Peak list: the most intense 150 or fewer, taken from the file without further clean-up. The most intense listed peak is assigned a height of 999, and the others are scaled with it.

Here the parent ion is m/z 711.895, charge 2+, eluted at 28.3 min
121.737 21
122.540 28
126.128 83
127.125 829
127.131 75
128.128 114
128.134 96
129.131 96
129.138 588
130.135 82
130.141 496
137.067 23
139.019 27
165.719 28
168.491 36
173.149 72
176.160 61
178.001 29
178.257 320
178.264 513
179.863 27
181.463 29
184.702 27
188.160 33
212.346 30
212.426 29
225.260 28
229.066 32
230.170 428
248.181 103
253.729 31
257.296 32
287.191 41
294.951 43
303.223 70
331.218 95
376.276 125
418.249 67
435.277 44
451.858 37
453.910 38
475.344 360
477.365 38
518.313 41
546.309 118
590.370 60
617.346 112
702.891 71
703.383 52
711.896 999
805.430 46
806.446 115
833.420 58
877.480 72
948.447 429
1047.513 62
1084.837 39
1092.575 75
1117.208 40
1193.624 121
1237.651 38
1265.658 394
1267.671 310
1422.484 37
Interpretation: [+229.1629]-TSQASEDVK[+229.1629] - 0.99
Explained intensity: 68%
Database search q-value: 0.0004
Order not shown by the fragments: S5-E6
Annotation: 126.128 [reporter], 127.125 [reporter], 127.131 [reporter], 128.128 [reporter], 128.134 [reporter], 129.131 [reporter], 129.138 [reporter], 130.135 [reporter], 130.141 [reporter], 230.170 [intact tag], 303.223 [a1], 331.218 [b1], 376.276 [y1], 418.249 [b2], 475.344 [y2], 518.313 [a3], 546.309 [b3], 590.370 [y3], 617.346 [b4], 702.891 [precursor-H2O(2+)], 703.383 [precursor-NH3(2+)], 711.896 [precursor(2+)], 805.430 [a6], 806.446 [y5], 833.420 [b6], 877.480 [y6], 948.447 [b7], 1047.513 [b8], 1092.575 [y8]

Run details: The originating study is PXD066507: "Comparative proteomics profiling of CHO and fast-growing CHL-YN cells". Species of origin: Cricetulus griseus. Conditions of this sample: tmt channels: CHO-K1-IgG cells, CHL-YN-IgG cells, lung tissue (triplicates); fraction: 23. The proteins had been digested by trypsin. Fragment spectra were generated by HCD and measured on Orbitrap Fusion Lumos.